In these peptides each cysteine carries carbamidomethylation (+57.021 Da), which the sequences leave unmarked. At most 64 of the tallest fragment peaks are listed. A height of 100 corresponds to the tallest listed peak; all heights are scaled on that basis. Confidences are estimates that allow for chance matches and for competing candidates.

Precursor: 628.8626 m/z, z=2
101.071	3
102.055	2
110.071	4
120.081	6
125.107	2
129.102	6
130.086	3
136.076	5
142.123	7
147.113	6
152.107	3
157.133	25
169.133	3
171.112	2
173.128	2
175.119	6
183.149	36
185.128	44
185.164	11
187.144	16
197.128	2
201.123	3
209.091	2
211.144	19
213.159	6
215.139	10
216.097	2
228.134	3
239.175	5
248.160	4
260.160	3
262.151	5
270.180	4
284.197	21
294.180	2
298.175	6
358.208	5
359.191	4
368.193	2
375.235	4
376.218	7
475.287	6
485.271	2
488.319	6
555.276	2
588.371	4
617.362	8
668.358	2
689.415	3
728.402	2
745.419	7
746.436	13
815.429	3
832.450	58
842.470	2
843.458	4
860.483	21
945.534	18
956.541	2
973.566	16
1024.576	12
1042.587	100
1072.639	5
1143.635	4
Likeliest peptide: LTPLSQEIISR (0.99)
PTMs: none; Bond coverage: 10 of 10; Organism: Danio rerio; Observed mass: 1255.711 Da; Order not fixed by the main ion series: none
Fragment ions:
101.071  imm. Q
102.055  imm. E
173.128  internal LS-CO
175.119  y1+
183.149  internal PL-CO
187.144  a2+
197.128  b2-H2O+
201.123  internal LS
211.144  internal PL
215.139  b2+
216.097  internal SQ
262.151  y2+
284.197  a3+
294.180  b3-H2O+
298.175  internal PLS
358.208  y3-NH3+
375.235  y3+
488.319  y4+
555.276  internal PLSQE
617.362  y5+
668.358  internal PLSQEI
745.419  y6+
815.429  y7-NH3+
832.450  y7+
945.534  y8+
1024.576  y9-H2O+
1042.587  y9+
1143.635  y10+

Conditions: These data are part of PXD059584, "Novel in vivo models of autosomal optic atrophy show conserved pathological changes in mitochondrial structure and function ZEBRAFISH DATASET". The sample was prepared from Danio rerio. The study tests how loss of Opa1, the gene behind autosomal optic atrophy, affects mitochondrial proteins in vivo, using zebrafish opa1 crispant larvae. Heads of opa1 crispant and buffer-injected control larvae at about 123 hours post fertilisation were compared by label-free proteomics. Digestion was done with trypsin. The measurements were made on Q Exactive. Fragments with a clear isotope pattern were recalculated as singly charged ions.